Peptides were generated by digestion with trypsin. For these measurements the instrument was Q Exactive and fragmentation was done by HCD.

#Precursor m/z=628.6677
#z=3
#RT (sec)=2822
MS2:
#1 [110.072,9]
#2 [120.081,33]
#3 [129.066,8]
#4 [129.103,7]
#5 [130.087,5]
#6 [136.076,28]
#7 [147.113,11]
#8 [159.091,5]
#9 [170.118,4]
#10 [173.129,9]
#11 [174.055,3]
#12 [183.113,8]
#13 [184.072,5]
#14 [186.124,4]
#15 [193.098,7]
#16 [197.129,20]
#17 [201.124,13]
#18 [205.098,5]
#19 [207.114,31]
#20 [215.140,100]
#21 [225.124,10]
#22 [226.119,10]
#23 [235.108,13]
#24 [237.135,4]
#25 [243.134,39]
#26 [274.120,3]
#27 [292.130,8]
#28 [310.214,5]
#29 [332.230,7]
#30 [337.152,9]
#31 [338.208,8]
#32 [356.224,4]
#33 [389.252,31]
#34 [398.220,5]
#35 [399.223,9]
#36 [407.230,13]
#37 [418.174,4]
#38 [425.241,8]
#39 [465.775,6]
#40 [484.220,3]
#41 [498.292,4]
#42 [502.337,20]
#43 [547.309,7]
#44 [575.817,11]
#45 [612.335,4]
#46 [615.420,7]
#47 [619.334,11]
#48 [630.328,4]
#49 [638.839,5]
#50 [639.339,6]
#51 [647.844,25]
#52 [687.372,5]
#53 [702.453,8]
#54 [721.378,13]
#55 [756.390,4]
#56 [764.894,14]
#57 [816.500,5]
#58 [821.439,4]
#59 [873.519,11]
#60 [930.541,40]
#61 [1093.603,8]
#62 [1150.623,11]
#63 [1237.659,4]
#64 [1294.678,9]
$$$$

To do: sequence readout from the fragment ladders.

A precursor at m/z 628.6677 with charge 3+ means a neutral mass of 1882.981 Da.

y-ion series, C-terminus onward, starting at 19.018 (water plus a proton):
y1 147.113: +128.095 = K
y2 332.230: +185.117 = K(+57.02)
y3 389.252: +57.022 = G
y4 502.337: +113.085 = L/I
y5 615.420: +113.083 = L/I
y6 702.453: +87.033 = S
y7 816.500: +114.047 = N
y8 873.519: +57.019 = G
y9 930.541: +57.022 = G
y10 1093.603: +163.062 = Y
y11 1150.623: +57.020 = G
y12 1237.659: +87.036 = S
y13 1294.678: +57.019 = G
MH+ minus the last y ion: 589.31 = unidentified residues

Putting the steps together: (589.31 Da)GSGYGGNSLLGK[Carbamidomethyl]K. This is not a full sequence. I and L are not distinguished.

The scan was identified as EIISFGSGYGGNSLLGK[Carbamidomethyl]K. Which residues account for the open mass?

589.31: EIISF, 589.311 by calculation
The peptide's calculated mass is 1882.979 Da.

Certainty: 0.90
Ions assigned: 215.140 (a2); 930.541 (y9); 243.134 (b2); 120.081 (immonium F); 207.114 (internal SF-28); 389.252 (y3); 136.076 (immonium Y); 647.844 (y13^2+); 502.337 (y4); 764.894 (y15^2+); 201.124 (internal IS); 235.108 (internal SF); 721.378 (y14^2+); 873.519 (y8); 147.113 (y1); 619.334 (y12^2+); 575.817 (y11^2+); 1150.623 (y11); 225.124 (b2-18); 173.129 (internal IS-28); 1294.678 (y13); 292.130 (internal SFG); 702.453 (y6); 425.241 (b4-18); 1093.603 (y10); 338.208 (b3-18); 183.113 (internal IS-18); 547.309 (y10^2+); 615.420 (y5); 129.103 (y1-18); 332.230 (y2); 465.775 (y9^2+); 639.339 (y13-18^2+ isotope); 638.839 (y13-18^2+); 130.087 (y1-17); 205.098 (internal FG); 816.500 (y7); 821.439 (y16^2+); 1237.659 (y12); 274.120 (internal SFG-18)